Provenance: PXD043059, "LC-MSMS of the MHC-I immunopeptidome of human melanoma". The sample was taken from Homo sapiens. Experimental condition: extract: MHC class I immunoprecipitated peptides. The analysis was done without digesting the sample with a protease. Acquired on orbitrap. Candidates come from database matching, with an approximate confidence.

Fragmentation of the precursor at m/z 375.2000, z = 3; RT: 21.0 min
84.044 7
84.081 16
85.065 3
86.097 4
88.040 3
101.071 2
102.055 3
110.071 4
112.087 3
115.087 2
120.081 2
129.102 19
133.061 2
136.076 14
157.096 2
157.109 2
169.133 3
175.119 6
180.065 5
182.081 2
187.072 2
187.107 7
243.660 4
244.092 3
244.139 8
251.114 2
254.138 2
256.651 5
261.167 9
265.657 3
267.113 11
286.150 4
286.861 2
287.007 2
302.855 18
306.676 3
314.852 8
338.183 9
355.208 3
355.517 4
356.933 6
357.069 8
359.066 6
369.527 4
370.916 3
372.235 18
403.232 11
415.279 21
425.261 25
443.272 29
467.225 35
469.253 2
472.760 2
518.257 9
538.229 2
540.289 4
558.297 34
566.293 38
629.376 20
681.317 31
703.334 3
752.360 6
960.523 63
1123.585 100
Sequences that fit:
#1 RSKADVERY [0.99]
Elemental formula: C47H78N16O16 | Error: +0.0 ppm | Bond coverage: 7 of 8 | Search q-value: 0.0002 | Order not fixed by the main ion series: R1-S2
Matched peaks:
84.044 7 imm E-18
84.081 16 imm K-17
85.065 3 none
86.097 4 none
88.040 3 imm D
101.071 2 none
102.055 3 imm E
110.071 4 none
112.087 3 imm R-17
115.087 2 none
120.081 2 none
129.102 19 none
133.061 2 none
136.076 14 imm Y
157.096 2 none
157.109 2 none
169.133 3 none
175.119 6 none
180.065 5 none
182.081 2 y1
187.072 2 none
187.107 7 none
243.660 4 none
244.092 3 none
244.139 8 b2
251.114 2 none
254.138 2 none
256.651 5 none
261.167 9 none
265.657 3 none
267.113 11 none
286.150 4 none
286.861 2 none
287.007 2 none
302.855 18 none
306.676 3 none
314.852 8 none
338.183 9 y2
355.208 3 b3-17
355.517 4 none
356.933 6 none
357.069 8 none
359.066 6 none
369.527 4 parent-17^3
370.916 3 none
372.235 18 b3
403.232 11 none
415.279 21 a4
425.261 25 b4-18
443.272 29 b4
467.225 35 y3
469.253 2 none
472.760 2 none
518.257 9 none
538.229 2 none
540.289 4 b5-18
558.297 34 b5
566.293 38 y4
629.376 20 none
681.317 31 y5
703.334 3 none
752.360 6 y6
960.523 63 none
1123.585 100 parent